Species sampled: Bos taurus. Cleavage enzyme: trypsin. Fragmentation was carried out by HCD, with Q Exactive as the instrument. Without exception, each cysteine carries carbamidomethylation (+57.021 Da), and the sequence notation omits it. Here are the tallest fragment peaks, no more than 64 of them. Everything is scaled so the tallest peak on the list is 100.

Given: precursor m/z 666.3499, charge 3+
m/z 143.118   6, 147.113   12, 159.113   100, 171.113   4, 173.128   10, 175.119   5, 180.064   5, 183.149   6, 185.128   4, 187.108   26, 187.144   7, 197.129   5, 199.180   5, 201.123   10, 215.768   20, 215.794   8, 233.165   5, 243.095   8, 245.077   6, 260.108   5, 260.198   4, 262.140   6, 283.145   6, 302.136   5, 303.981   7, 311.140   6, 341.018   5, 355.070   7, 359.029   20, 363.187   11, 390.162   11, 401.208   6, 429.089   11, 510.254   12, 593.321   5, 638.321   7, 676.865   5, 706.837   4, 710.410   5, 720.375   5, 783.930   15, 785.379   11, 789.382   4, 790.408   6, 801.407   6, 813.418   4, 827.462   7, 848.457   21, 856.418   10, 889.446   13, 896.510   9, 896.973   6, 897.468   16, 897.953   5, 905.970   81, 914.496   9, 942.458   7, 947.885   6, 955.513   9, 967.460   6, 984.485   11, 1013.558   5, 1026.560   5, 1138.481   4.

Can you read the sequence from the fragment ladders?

In neutral form, the 3+ precursor at m/z 666.3499 has a mass of 1996.028 Da.

With water plus a proton (19.018) as the starting point, the y ladder from the C-terminus reads:
y1 147.113: +128.095 = K
y2 262.140: +115.027 = D
y3 363.187: +101.047 = T
y4 510.254: +147.067 = F
y5 638.321: +128.067 = Q
y6 785.379: +147.058 = F
y7 856.418: +71.039 = A
y8 984.485: +128.067 = Q
From the last y ion to the intact peptide (MH+): 1012.55 = an unassigned stretch

The b-ion series, read from the N-terminus, with a start of 1.007 (one proton):
b2 187.108: +186.101 = possibly S + V
b3 302.136: +115.028 = D
b? 801.407: +499.271 = an unassigned stretch
b? 914.496: +113.089 = L/I
b? 1013.558: +99.062 = V

Together the steps give [186.101 Da]D[499.271 Da]LVQAFQFTDK, with each open stretch written as its mass. Mass does not tell L from I, so L stands for either.

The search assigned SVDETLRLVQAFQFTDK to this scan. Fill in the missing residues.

The gap of 186.101 is SV, calculated 186.100.
The gap of 499.271 is ETLR, calculated 499.275.
Total: 1996.027 Da calculated, 1996.028 Da from the precursor.

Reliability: firm, 99%
Explained peaks:
y1 147.113
y2 262.140
y3 363.187
y4 510.254
y5 638.321
y6 785.379
y7 856.418
y8 984.485
y11 2+ 676.865
y13 2+ 783.930
y14 2+ 848.457
y15 2+ 905.970
y16 2+ 955.513
b2 187.108
b3 302.136
b7 801.407
b7 2+ 401.208
b8 914.496
b9 1013.558
y8-NH3 967.460
y15-H2O 2+ 896.973
b8-NH3 897.468
a2 159.113
int. DE 245.077